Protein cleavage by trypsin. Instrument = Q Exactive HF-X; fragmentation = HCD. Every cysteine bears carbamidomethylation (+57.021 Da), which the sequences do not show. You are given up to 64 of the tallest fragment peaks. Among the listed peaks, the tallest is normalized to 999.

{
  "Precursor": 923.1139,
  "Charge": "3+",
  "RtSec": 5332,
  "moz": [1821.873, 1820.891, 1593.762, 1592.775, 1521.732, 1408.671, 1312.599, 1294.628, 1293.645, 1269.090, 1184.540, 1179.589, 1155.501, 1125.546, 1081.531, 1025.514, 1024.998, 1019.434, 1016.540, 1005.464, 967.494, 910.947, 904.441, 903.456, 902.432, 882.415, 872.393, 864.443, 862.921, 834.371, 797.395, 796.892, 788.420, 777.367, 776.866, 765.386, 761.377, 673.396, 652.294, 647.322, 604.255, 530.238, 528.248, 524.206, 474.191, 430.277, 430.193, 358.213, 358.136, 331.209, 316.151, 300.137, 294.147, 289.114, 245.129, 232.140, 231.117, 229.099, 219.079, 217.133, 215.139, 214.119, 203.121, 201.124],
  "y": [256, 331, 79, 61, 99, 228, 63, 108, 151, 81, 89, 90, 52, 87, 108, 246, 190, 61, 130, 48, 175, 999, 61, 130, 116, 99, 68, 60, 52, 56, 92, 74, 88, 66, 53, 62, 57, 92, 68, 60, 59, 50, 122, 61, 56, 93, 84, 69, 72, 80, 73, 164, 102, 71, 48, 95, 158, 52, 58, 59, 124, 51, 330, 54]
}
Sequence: not identified